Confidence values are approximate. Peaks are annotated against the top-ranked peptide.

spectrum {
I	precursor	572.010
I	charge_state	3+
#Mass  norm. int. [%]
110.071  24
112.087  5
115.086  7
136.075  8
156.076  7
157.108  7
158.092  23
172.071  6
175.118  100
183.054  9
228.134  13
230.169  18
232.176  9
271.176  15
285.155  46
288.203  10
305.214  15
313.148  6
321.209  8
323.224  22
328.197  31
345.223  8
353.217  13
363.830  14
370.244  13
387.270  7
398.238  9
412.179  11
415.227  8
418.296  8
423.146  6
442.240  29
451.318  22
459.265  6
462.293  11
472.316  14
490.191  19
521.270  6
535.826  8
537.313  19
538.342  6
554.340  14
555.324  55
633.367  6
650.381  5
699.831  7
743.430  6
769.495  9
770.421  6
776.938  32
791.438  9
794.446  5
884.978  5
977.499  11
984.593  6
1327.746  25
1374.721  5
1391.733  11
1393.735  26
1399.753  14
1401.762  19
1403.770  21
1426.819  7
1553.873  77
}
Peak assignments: 175.118: y1+ +R, 288.203: y2+ +L, 387.270: y3+ +V, 791.438: y6+ +FQE, 977.499: y8+ +GE, 462.293: b3++ +[TMTpro]-K[TMTpro]GE, 535.826: b4++ +F, 1327.746: b6+ +QE, 1426.819: b7+ +V, 157.108: y1-H2O+, 158.092: y1-NH3+, 271.176: y2-NH3+, 370.244: y3-NH3+, 112.087: immonium R-NH3, 305.214: whole tag
Ranking:
- [TMTpro]-K[TMTpro]GEFQEVLR | 99%
Modifications: a TMTpro tag on the N-terminus and a TMTpro tag on K1; Molecular formula: C65[13C]14H130N16[15N]4O21; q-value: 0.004; Source protein: Transducin beta-like protein 2 (Tbl2, Q9R099); Taxon: Mus musculus; Order taken from the database: G2-E3, Q5-E6

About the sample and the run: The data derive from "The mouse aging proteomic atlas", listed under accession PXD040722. The sample under study is from Mus musculus. The digesting enzyme was trypsin. MS used: Orbitrap Fusion Lumos.